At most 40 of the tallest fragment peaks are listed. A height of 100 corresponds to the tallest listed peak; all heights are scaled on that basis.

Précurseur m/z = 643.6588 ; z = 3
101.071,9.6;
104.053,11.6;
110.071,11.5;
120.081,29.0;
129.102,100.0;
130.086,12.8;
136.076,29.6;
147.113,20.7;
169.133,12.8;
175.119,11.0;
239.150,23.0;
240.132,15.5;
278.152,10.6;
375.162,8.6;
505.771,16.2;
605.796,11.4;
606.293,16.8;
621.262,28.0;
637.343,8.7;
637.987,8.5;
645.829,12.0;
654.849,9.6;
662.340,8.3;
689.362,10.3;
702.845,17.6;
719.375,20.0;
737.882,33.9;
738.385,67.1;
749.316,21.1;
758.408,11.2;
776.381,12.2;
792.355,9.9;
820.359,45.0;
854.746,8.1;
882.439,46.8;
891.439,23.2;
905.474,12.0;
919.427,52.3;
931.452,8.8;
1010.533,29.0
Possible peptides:
1. ARDYDQAVKYLEQAMK | confident, 99%
Chemical formula: C84H133N23O27S; Error: +4.3 ppm; Matched intensity: 60%; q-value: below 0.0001; Neutral mass: 1927.955 Da; Residues whose order the peaks leave open: A1-D5, E12-A14
Ion assignments:
immonium Q	101.071
immonium M	104.053
y1-H2O	129.102
y1-NH3	130.086
immonium Y	136.076
y1	147.113
y2	278.152
b6^2	375.162
y8^2	505.771
b10^2	605.796
y5	606.293
b5	621.262
precursor-NH3^3	637.987
y11^2	654.849
b11^2	662.340
y6	719.375
b6	749.316
b7	820.359
y7	882.439
b8	919.427
y8	1010.533

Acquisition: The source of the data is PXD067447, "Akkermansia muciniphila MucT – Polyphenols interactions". The sample was sourced from Akkermansia muciniphila ATCC BAA-835. Experimental condition: strain: MucT (ATCC BAA-835); material: cells; medium: basal medium; treatment: vehicle control; time: 12 h. Proteins were digested with trypsin. Mass spectrometer: Orbitrap Exploris 480. Fragmentation method: HCD.